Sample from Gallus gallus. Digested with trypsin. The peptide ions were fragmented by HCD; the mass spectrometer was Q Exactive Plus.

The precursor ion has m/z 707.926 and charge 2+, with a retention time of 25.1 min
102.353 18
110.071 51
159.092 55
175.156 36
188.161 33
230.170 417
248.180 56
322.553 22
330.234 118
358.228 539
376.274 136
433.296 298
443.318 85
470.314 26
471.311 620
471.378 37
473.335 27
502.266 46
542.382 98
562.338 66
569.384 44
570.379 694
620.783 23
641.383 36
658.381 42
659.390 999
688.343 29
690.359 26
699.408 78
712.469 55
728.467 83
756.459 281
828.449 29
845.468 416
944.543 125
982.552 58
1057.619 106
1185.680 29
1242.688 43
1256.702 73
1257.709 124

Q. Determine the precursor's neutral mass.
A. Evaluating 2 × (m/z − 1.00728) gives 1413.837 Da.

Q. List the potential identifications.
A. [+229.1629]-QLVWPEGK[+229.1629], firm, 99%

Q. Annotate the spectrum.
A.
376.274: y1
433.296: y2
562.338: y3
659.390: y4
845.468: y5
944.543: y6
1057.619: y7
358.228: b1
471.311: b2
570.379: b3
756.459: b4
982.552: b6
641.383: y4-18
828.449: y5-17
330.234: a1
443.318: a2
542.382: a3
728.467: a4
699.408: precursor-17^2
159.092: imm. W
230.170: intact tag

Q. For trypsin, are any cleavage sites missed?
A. The peptide contains none.

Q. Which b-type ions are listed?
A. b1, b2, b3, b4 and b6.

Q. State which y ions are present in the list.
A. y1, y2, y3, y4, y5, y6 and y7.